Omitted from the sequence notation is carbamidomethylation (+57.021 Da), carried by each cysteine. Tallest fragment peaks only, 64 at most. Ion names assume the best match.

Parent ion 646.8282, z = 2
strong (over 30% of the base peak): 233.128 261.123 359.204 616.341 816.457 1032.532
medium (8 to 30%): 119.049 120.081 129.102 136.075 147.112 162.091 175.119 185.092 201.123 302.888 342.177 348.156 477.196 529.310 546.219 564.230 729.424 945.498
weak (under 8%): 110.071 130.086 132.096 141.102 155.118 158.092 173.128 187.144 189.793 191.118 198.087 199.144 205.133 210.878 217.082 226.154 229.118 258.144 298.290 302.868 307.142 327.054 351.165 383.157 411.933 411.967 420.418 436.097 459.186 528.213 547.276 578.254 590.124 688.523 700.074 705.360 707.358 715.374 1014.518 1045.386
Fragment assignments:
233.128	a2
1032.532	y10
261.123	b2
616.341	y6
816.457	y8
359.204	y3
162.091	a1
136.075	imm Y
729.424	y7
348.156	b3
342.177	y3-NH3
175.119	y1
945.498	y9
546.219	b5-H2O
529.310	y5
477.196	b4
564.230	b5
201.123	SI internal
185.092	PS internal
173.128	SI-CO internal
258.144	ISG internal
158.092	y1-NH3
1014.518	y10-H2O
459.186	b4-H2O
217.082	SE internal
Call: (+26.02)-YASESISGIPSR
Confidence: 80%
Other candidates: none of these, 20%
Measured neutral mass: 1291.642 Da

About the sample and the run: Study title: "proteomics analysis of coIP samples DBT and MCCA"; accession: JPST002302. Taxonomy: Mus musculus. Sample details: treatment: IgG control pull-down. The proteins had been digested by trypsin. Peptides were fragmented with HCD and the spectra were recorded on Q Exactive.